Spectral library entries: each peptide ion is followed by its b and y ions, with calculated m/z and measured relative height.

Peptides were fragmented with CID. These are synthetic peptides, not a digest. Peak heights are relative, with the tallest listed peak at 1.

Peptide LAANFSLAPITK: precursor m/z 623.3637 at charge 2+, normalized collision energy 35
-----
185.13 Th, 0.03 (b2)
248.16 Th, 0.05 (y2)
256.17 Th, 0.03 (b3)
361.24 Th, 0.01 (y3)
365.23 Th, 0.01 (y7++)
370.21 Th, 0.08 (b4)
438.76 Th, 0.02 (y8++)
458.30 Th, 1.00 (y4)
495.78 Th, 0.01 (y9++)
517.28 Th, 0.22 (b5)
529.33 Th, 0.52 (y5)
531.30 Th, 0.12 (y10++)
566.82 Th, 0.02 (y11++)
604.31 Th, 0.07 (b6)
642.42 Th, 0.26 (y6)
717.39 Th, 0.14 (b7)
729.45 Th, 0.80 (y7)
788.43 Th, 0.35 (b8)
876.52 Th, 0.33 (y8)
885.48 Th, 0.01 (b9)
990.56 Th, 0.20 (y9)
998.57 Th, 0.05 (b10)
1061.60 Th, 0.23 (y10)
1099.61 Th, 0.04 (b11)
1132.64 Th, 0.02 (y11)
-----

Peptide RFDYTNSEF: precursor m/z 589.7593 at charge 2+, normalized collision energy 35
-----
166.09 Th, 0.04 (y1)
295.13 Th, 0.16 (y2)
304.18 Th, 0.04 (b2)
342.16 Th, 0.01 (b5++)
382.16 Th, 0.19 (y3)
399.18 Th, 0.02 (b6++)
419.20 Th, 0.08 (b3)
496.20 Th, 0.12 (y4)
507.22 Th, 0.74 (b8++)
582.27 Th, 0.14 (b4)
597.25 Th, 0.07 (y5)
683.31 Th, 0.22 (b5)
760.31 Th, 0.04 (y6)
797.36 Th, 0.37 (b6)
875.34 Th, 0.03 (y7)
884.39 Th, 0.39 (b7)
1013.43 Th, 1.00 (b8)
1022.41 Th, 0.01 (y8)
-----

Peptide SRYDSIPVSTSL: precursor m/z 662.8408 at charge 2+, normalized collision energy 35
-----
219.13 Th, 0.03 (y2)
244.14 Th, 0.01 (b2)
320.18 Th, 0.02 (y3)
407.20 Th, 0.06 (b3)
407.21 Th, 0.06 (y4)
410.20 Th, 0.01 (b7++)
459.74 Th, 0.01 (b8++)
503.25 Th, 0.01 (b9++)
506.28 Th, 0.01 (y5)
522.23 Th, 0.02 (b4)
553.78 Th, 0.02 (b10++)
597.29 Th, 0.23 (b11++)
603.33 Th, 1.00 (y6)
609.26 Th, 0.02 (b5)
619.32 Th, 0.01 (y11++)
716.42 Th, 0.02 (y7)
722.35 Th, 0.98 (b6)
803.45 Th, 0.01 (y8)
819.40 Th, 0.01 (b7)
918.47 Th, 0.19 (b8)
918.48 Th, 0.19 (y9)
1005.50 Th, 0.06 (b9)
1081.54 Th, 0.01 (y10)
1106.55 Th, 0.07 (b10)
1193.58 Th, 0.01 (b11)
-----

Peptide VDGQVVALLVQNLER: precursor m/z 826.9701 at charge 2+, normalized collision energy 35
-----
272.12 Th, 0.01 (b3)
304.16 Th, 0.09 (y2)
400.18 Th, 0.13 (b4)
417.25 Th, 0.04 (y3)
436.25 Th, 0.03 (y7++)
499.25 Th, 0.22 (b5)
528.31 Th, 0.01 (y9++)
531.29 Th, 0.31 (y4)
598.32 Th, 0.17 (b6)
627.38 Th, 0.02 (y11++)
659.35 Th, 0.53 (y5)
669.36 Th, 0.08 (b7)
691.41 Th, 0.05 (y12++)
758.42 Th, 0.80 (y6)
777.44 Th, 0.03 (y14++)
782.44 Th, 0.24 (b8)
871.50 Th, 0.73 (y7)
895.52 Th, 0.33 (b9)
984.58 Th, 0.48 (y8)
994.59 Th, 0.25 (b10)
1055.62 Th, 1.00 (y9)
1122.65 Th, 0.14 (b11)
1154.69 Th, 0.64 (y10)
1236.69 Th, 0.03 (b12)
1253.76 Th, 0.16 (y11)
1349.78 Th, 0.08 (b13)
1381.82 Th, 0.01 (y12)
1438.84 Th, 0.01 (y13)
1478.82 Th, 0.06 (b14)
1553.86 Th, 0.01 (y14)
-----

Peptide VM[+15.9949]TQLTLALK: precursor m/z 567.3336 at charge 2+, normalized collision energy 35
-----
247.11 Th, 0.19 (b2)
260.20 Th, 0.05 (y2)
273.19 Th, 0.01 (y5++)
331.23 Th, 0.07 (y3)
348.16 Th, 0.06 (b3)
393.76 Th, 0.01 (y7++)
444.28 Th, 0.08 (y8++)
444.32 Th, 0.08 (y4)
476.22 Th, 0.04 (b4)
517.80 Th, 0.11 (y9++)
545.37 Th, 0.18 (y5)
589.30 Th, 0.04 (b5)
658.45 Th, 0.13 (y6)
690.35 Th, 0.02 (b6)
786.51 Th, 0.16 (y7)
803.43 Th, 0.02 (b7)
874.47 Th, 0.08 (b8)
887.56 Th, 1.00 (y8)
987.55 Th, 0.07 (b9)
1034.59 Th, 0.02 (y9)
-----

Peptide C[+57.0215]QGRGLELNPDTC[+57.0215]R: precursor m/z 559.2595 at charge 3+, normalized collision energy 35
-----
168.08 Th, 0.01 (y2++)
175.12 Th, 0.01 (y1)
276.12 Th, 0.01 (y4++)
280.12 Th, 0.01 (b5++)
289.10 Th, 0.03 (b2)
324.64 Th, 0.32 (y5++)
335.15 Th, 0.01 (y2)
336.67 Th, 0.03 (b6++)
346.12 Th, 0.02 (b3)
381.66 Th, 0.08 (y6++)
401.19 Th, 0.08 (b7++)
436.20 Th, 0.09 (y3)
438.21 Th, 0.05 (y7++)
457.73 Th, 0.29 (b8++)
502.22 Th, 0.05 (b4)
502.73 Th, 0.05 (y8++)
514.75 Th, 0.53 (b9++)
551.22 Th, 0.12 (y4)
620.79 Th, 0.05 (b11++)
648.28 Th, 1.00 (y5)
665.83 Th, 0.03 (y11++)
671.31 Th, 0.01 (b12++)
672.32 Th, 0.03 (b6)
694.34 Th, 0.17 (y12++)
751.33 Th, 0.01 (b13++)
758.37 Th, 0.01 (y13++)
762.32 Th, 0.17 (y6)
801.37 Th, 0.09 (b7)
875.40 Th, 0.04 (y7)
914.45 Th, 0.07 (b8)
1004.45 Th, 0.01 (y8)
1028.49 Th, 0.10 (b9)
-----

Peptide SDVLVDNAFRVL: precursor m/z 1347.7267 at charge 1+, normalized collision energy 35
-----
387.27 Th, 0.01 (y3)
415.22 Th, 0.01 (b4)
514.29 Th, 0.01 (b5)
534.34 Th, 0.01 (y4)
605.38 Th, 0.02 (y5)
629.31 Th, 0.01 (b6)
719.42 Th, 0.62 (y6)
743.36 Th, 0.01 (b7)
814.39 Th, 0.02 (b8)
834.45 Th, 0.03 (y7)
933.52 Th, 0.01 (y8)
961.46 Th, 0.01 (b9)
1046.60 Th, 0.02 (y9)
1117.56 Th, 0.15 (b10)
1145.67 Th, 1.00 (y10)
1216.63 Th, 0.10 (b11)
1260.69 Th, 0.01 (y11)
-----

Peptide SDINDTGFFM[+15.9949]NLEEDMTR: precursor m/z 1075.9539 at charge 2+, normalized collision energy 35
-----
316.15 Th, 0.02 (b3)
407.21 Th, 0.13 (y3)
430.19 Th, 0.02 (b4)
522.23 Th, 0.25 (y4)
545.22 Th, 0.13 (b5)
646.27 Th, 0.15 (b6)
651.28 Th, 0.45 (y5)
651.28 Th, 0.45 (y10++)
703.29 Th, 0.12 (b7)
753.32 Th, 0.07 (y12++)
780.32 Th, 0.61 (y6)
803.85 Th, 0.11 (y13++)
850.36 Th, 0.24 (b8)
861.36 Th, 0.08 (y14++)
893.40 Th, 0.34 (y7)
918.38 Th, 0.38 (y15++)
974.92 Th, 0.18 (y16++)
997.43 Th, 0.18 (b9)
1007.45 Th, 0.54 (y8)
1144.46 Th, 0.15 (b10)
1154.48 Th, 0.53 (y9)
1258.50 Th, 0.13 (b11)
1301.55 Th, 1.00 (y10)
1371.59 Th, 0.20 (b12)
1448.62 Th, 0.27 (y11)
1500.63 Th, 0.16 (b13)
1505.64 Th, 0.68 (y12)
1606.69 Th, 0.30 (y13)
1629.67 Th, 0.07 (b14)
1721.71 Th, 0.14 (y14)
1744.70 Th, 0.06 (b15)
1835.76 Th, 0.04 (y15)
1875.74 Th, 0.03 (b16)
1976.79 Th, 0.05 (b17)
-----

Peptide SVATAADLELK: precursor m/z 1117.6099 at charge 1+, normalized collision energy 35
-----
359.19 Th, 0.15 (b4)
389.24 Th, 0.11 (y3)
430.23 Th, 0.18 (b5)
501.27 Th, 0.17 (b6)
502.32 Th, 1.00 (y4)
616.29 Th, 0.26 (b7)
617.35 Th, 0.47 (y5)
688.39 Th, 0.44 (y6)
729.38 Th, 0.30 (b8)
759.42 Th, 0.43 (y7)
858.42 Th, 0.57 (b9)
860.47 Th, 0.47 (y8)
931.51 Th, 0.53 (y9)
971.50 Th, 0.28 (b10)
-----

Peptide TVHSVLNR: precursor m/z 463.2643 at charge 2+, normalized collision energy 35
-----
175.12 Th, 0.01 (y1)
201.12 Th, 0.02 (b2)
213.11 Th, 0.01 (b4++)
251.16 Th, 0.01 (y4++)
289.16 Th, 0.01 (y2)
319.19 Th, 0.01 (b6++)
338.18 Th, 0.10 (b3)
363.21 Th, 1.00 (y6++)
402.25 Th, 0.06 (y3)
412.74 Th, 0.02 (y7++)
425.21 Th, 0.02 (b4)
501.31 Th, 0.05 (y4)
524.28 Th, 0.02 (b5)
588.35 Th, 0.22 (y5)
637.37 Th, 0.01 (b6)
725.41 Th, 0.12 (y6)
751.41 Th, 0.01 (b7)
824.47 Th, 0.01 (y7)
-----

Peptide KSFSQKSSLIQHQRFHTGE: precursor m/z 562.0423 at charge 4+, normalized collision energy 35
-----
182.10 Th, 0.01 (b3++)
205.08 Th, 0.04 (y2)
216.13 Th, 0.02 (b2)
222.10 Th, 0.01 (y4++)
225.62 Th, 0.01 (b4++)
236.13 Th, 0.01 (b6+++)
249.46 Th, 0.01 (y6+++)
265.14 Th, 0.01 (b7+++)
292.14 Th, 0.01 (y7+++)
294.16 Th, 0.01 (b8+++)
306.13 Th, 0.10 (y3)
337.83 Th, 0.01 (y8+++)
353.70 Th, 0.02 (b6++)
363.20 Th, 0.03 (b3)
369.54 Th, 0.01 (b10+++)
380.52 Th, 0.04 (y9+++)
397.21 Th, 0.05 (b7++)
412.23 Th, 0.02 (b11+++)
418.21 Th, 0.02 (y10+++)
437.71 Th, 0.04 (y7++)
443.19 Th, 0.06 (y4)
450.23 Th, 0.07 (b4)
455.91 Th, 0.05 (y11+++)
457.92 Th, 0.03 (b12+++)
484.92 Th, 0.02 (y12+++)
497.27 Th, 0.13 (b9++)
500.60 Th, 0.10 (b13+++)
506.24 Th, 0.15 (y8++)
570.27 Th, 0.06 (y9++)
578.29 Th, 0.09 (b5)
590.26 Th, 0.05 (y5)
599.31 Th, 0.04 (y15+++)
601.66 Th, 0.04 (b15+++)
617.84 Th, 0.14 (b11++)
626.81 Th, 0.21 (y10++)
628.32 Th, 0.20 (y16+++)
677.34 Th, 0.17 (y17+++)
683.35 Th, 0.15 (y11++)
686.37 Th, 0.09 (b12++)
726.87 Th, 0.32 (y12++)
746.36 Th, 0.07 (y6)
750.40 Th, 0.03 (b13++)
770.39 Th, 1.00 (y13++)
793.42 Th, 0.01 (b7)
828.45 Th, 0.02 (b14++)
834.43 Th, 0.12 (y14++)
874.42 Th, 0.06 (y7)
880.45 Th, 0.03 (b8)
898.46 Th, 0.03 (y15++)
901.99 Th, 0.03 (b15++)
970.52 Th, 0.01 (b16++)
993.54 Th, 0.02 (b9)
1011.48 Th, 0.04 (y8)
1015.51 Th, 0.01 (y17++)
1049.55 Th, 0.01 (b18++)
1106.62 Th, 0.01 (b10)
1139.53 Th, 0.01 (y9)
1234.68 Th, 0.01 (b11)
1252.62 Th, 0.01 (y10)
1452.73 Th, 0.01 (y12)
1539.77 Th, 0.01 (y13)
-----

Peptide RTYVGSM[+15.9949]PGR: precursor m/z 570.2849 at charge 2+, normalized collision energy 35
-----
175.12 Th, 0.18 (y1)
258.16 Th, 0.10 (b2)
282.13 Th, 0.01 (y5++)
329.19 Th, 0.30 (y3)
406.19 Th, 0.01 (b7++)
421.22 Th, 0.05 (b3)
441.71 Th, 0.10 (y8++)
454.72 Th, 0.07 (b8++)
476.23 Th, 0.07 (y4)
483.23 Th, 0.06 (b9++)
492.23 Th, 0.11 (y9++)
520.29 Th, 0.40 (b4)
563.26 Th, 0.31 (y5)
577.31 Th, 0.02 (b5)
620.28 Th, 0.18 (y6)
664.34 Th, 0.07 (b6)
719.35 Th, 0.26 (y7)
811.38 Th, 1.00 (b7)
882.41 Th, 0.16 (y8)
908.43 Th, 0.02 (b8)
965.45 Th, 0.30 (b9)
983.46 Th, 0.76 (y9)
-----

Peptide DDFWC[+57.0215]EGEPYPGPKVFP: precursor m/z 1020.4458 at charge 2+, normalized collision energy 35
-----
362.21 Th, 0.01 (y3)
378.13 Th, 0.01 (b3)
501.28 Th, 0.01 (y9++)
564.21 Th, 0.02 (b4)
587.36 Th, 0.02 (y5)
594.31 Th, 0.01 (y11++)
644.38 Th, 0.02 (y6)
724.24 Th, 0.01 (b5)
741.43 Th, 0.52 (y7)
831.88 Th, 0.07 (y14++)
839.85 Th, 0.01 (b14++)
853.28 Th, 0.04 (b6)
889.38 Th, 0.11 (b15++)
905.42 Th, 0.05 (y15++)
910.30 Th, 0.04 (b7)
962.91 Th, 1.00 (b16++)
962.93 Th, 1.00 (y16++)
1001.55 Th, 0.22 (y9)
1039.35 Th, 0.11 (b8)
1130.59 Th, 0.02 (y10)
1136.40 Th, 0.01 (b9)
1187.61 Th, 0.06 (y11)
1299.46 Th, 0.49 (b10)
1316.65 Th, 0.03 (y12)
1396.52 Th, 0.01 (b11)
1453.54 Th, 0.02 (b12)
1476.68 Th, 0.04 (y13)
1678.68 Th, 0.01 (b14)
1777.75 Th, 0.09 (b15)
1809.83 Th, 0.01 (y15)
1924.82 Th, 0.01 (b16)
1924.86 Th, 0.01 (y16)
-----